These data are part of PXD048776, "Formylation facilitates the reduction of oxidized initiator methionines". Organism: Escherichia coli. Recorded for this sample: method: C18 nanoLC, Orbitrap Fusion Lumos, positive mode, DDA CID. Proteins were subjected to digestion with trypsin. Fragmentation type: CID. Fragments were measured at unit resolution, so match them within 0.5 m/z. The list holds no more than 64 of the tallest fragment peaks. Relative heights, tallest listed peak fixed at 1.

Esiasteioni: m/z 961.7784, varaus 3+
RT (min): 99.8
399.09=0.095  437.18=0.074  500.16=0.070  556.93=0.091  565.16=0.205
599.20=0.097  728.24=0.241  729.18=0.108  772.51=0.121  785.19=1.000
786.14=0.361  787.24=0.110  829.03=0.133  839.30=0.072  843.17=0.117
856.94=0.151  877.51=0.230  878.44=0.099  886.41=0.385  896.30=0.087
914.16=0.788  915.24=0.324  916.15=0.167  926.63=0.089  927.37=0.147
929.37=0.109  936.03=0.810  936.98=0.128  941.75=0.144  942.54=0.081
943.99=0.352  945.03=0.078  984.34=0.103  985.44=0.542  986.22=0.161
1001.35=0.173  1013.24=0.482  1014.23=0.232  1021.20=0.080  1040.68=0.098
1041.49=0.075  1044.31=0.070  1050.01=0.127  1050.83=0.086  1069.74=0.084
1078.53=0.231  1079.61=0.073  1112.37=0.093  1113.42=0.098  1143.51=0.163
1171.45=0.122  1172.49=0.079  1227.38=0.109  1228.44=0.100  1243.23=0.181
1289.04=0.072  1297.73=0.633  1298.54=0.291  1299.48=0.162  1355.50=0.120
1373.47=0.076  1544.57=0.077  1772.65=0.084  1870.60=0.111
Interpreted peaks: 437.18: y3 +FDR, 565.16: y4 +Q, 785.19: y6 +GM[+31.9898], 914.16: y7 +E, 1013.24: y8 +V, 1112.37: y9 +V, 556.93: y9^2+, 1227.38: y10 +D, 856.94: y14^2+, 941.75: y16^2+ +GL, 1021.20: y18^2+ +GT, 1243.23: y22^2+, 399.09: b4, 500.16: b5 +T, 599.20: b6 +V, 843.17: b8 +ED, 1001.35: b10 +GT, 1171.45: b12 +GL, 772.51: b15^2+ +QDE, 829.03: b16^2+ +L, 886.41: b17^2+ +D, 936.03: b18^2+ +V, 985.44: b19^2+ +V, 1050.01: b20^2+ +E, 1297.73: b24^2+, 1355.50: b25^2+ +D, 896.30: y7-H2O, 877.51: b17-H2O^2+, 728.24: b7 or y5, 1078.53: y19^2+ or b21^2+, 786.14: y6 iso1, 915.24: y7 iso1, 1014.23: y8 iso1, 1172.49: b12 iso1, 1228.44: y10 iso1
Candidate sequences:
* EGVITVEDGTGLQDELDVVEGM[+31.9898]QFDR (0.90)
Calculated mass: 2882.3128 Da
Error: +0.2 ppm
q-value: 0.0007
Protein match: Chaperonin GroEL (groEL, P0A6F7)
Residues: 172-197
Taxon: Escherichia coli
Neutral mass: 2882.313 Da